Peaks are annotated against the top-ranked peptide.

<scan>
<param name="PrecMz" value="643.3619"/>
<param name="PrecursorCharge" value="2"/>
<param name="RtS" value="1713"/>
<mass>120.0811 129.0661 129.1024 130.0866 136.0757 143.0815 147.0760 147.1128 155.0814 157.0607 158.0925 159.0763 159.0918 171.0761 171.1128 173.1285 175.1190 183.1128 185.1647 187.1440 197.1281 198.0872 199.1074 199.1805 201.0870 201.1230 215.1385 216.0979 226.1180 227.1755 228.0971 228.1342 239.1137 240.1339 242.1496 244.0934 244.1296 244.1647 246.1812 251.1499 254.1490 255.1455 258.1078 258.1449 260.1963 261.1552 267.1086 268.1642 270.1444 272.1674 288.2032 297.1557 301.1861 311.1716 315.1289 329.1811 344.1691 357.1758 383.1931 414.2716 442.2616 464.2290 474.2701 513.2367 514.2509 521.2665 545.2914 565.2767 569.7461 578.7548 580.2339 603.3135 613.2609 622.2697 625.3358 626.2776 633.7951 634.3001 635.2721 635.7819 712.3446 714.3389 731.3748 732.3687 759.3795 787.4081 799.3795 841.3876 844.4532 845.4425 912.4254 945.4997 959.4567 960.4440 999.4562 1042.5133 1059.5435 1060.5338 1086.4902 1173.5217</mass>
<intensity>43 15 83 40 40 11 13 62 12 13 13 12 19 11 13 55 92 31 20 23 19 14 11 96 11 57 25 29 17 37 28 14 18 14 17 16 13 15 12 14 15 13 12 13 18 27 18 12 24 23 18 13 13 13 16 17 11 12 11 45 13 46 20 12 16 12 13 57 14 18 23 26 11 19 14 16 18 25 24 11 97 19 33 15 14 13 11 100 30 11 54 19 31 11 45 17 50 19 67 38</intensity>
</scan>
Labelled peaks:
m/z 147.1128: y1
m/z 261.1552: y2
m/z 474.2701: y4
m/z 603.3135: y5
m/z 731.3748: y6
m/z 844.4532: y7
m/z 945.4997: y8
m/z 1059.5435: y9
m/z 227.1755: b2
m/z 442.2616: b4
m/z 129.1024: y1-H2O
m/z 130.0866: y1-NH3
m/z 244.1296: y2-NH3
m/z 714.3389: y6-NH3
m/z 1042.5133: y9-NH3
m/z 521.2665: y9-H2O 2+
m/z 199.1805: a2
m/z 414.2716: a4
m/z 311.1716: internal LNT-H2O
m/z 329.1811: internal LNT
Suggested sequence: LLNTLQENVNK [0.99]
Modified residues: none
Elemental formula: C55H96N16O19
Calculated monoisotopic mass: 1284.7038 Da
Precursor mass error: +4.3 ppm
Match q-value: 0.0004
Protein's organism: Homo sapiens
Precursor neutral mass: 1284.709 Da
Cleavage: one end was not made by the enzyme
Order not shown by the fragments: N8-V9

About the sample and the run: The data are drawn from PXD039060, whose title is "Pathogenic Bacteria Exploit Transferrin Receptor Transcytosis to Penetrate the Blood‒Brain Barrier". Sample species: Homo sapiens. Sample details: strain: HBMEC (human brain microvascular endothelial cells). Cleaved with trypsin. MS instrument: Q Exactive HF | fragmentation: HCD.